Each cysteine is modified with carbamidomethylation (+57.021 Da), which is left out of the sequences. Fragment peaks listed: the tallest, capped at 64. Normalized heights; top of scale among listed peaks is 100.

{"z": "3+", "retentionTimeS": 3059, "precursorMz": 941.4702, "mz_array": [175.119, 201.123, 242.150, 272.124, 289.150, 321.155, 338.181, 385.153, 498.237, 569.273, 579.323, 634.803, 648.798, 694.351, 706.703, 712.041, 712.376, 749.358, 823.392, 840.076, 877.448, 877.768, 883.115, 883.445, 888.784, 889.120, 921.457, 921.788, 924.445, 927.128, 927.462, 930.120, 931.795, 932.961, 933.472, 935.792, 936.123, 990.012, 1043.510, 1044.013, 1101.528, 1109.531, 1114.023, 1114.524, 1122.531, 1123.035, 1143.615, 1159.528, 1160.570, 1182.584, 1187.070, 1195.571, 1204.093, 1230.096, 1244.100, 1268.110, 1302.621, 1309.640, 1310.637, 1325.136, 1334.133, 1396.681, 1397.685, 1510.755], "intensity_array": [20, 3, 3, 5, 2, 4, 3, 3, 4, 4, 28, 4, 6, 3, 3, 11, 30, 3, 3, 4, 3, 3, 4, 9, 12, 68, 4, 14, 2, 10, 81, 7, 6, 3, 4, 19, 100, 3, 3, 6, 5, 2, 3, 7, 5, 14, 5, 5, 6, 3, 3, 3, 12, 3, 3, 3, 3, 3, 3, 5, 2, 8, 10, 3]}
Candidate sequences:
#1 (carb)-DLQSSDRLSNHISSLFREDQIYR (prob. 0.90)
Formula: C119H188N38O42
Matched intensity: 25%
Species: Homo sapiens
Residues the ladder does not order: Q3-L8, S9-N10, I12-R17, Q20-I21
Peak annotations: y1 175.119, b2 272.124, y2-NH3 321.155, y2 338.181, y4 579.323, b11++ 648.798, y5 694.351, y6 823.392, y22+++ 888.784, y15-NH3++ 924.445, y15++ 932.961, precursor-NH3+++ 935.792, y8-NH3 1109.531, b19-NH3++ 1114.023, b19-NH3++ iso1 1114.524, b19++ 1122.531, b10 1159.528, y10-NH3 1309.640, y10-NH3 iso1 1310.637, y11-NH3 1396.681, y11-NH3 iso1 1397.685

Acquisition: Sample organism: Homo sapiens. Sample conditions: clinical group: histologically normal; time: fetal; material: testis; extract: basic reversed-phase peptide fractionation; method: basic reversed-phase fractionation, LTQ Orbitrap Elite; fraction: 25. The proteins underwent trypsin digestion. Method used for fragmentation: HCD.